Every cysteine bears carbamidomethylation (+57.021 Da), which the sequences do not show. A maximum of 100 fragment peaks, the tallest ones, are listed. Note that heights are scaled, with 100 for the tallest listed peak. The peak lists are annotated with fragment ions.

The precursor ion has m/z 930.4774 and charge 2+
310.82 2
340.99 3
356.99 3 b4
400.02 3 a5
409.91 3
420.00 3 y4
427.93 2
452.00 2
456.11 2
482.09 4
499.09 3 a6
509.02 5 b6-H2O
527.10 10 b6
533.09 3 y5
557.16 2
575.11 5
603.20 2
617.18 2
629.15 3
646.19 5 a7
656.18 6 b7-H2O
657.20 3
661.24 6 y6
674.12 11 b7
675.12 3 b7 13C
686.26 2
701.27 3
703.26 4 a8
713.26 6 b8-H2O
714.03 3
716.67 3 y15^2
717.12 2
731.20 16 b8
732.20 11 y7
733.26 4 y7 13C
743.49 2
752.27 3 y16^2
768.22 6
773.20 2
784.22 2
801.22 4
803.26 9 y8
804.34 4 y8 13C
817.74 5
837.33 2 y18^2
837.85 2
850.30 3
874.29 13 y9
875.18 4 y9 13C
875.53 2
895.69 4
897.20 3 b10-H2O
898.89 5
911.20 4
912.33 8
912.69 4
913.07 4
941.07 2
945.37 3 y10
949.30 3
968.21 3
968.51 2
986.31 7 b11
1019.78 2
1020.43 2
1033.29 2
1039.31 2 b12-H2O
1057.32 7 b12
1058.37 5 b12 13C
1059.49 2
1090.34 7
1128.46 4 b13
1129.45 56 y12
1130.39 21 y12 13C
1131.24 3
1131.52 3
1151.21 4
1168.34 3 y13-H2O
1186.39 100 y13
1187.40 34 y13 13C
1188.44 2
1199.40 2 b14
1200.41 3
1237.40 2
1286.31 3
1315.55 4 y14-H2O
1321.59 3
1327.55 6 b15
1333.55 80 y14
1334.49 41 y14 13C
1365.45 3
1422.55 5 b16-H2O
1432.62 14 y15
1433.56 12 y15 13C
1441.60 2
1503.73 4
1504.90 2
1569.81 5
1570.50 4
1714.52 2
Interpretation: ADGLAVFGPSAAAAQLEGSK (0.99)
PTMs: none; Calculated monoisotopic mass: 1858.9425 Da; Intensity explained: 76%; Neutral mass: 1858.940 Da; Order taken from the database: A1-D2, G3-L4, P9-S10, E17-K20

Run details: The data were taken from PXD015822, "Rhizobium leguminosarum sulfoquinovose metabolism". The sample material stems from Rhizobium cf. leguminosarum. Cleaved with trypsin. Acquisition details: instrument LTQ Orbitrap Elite, fragmentation CID. Fragment tolerance: 0.5 m/z.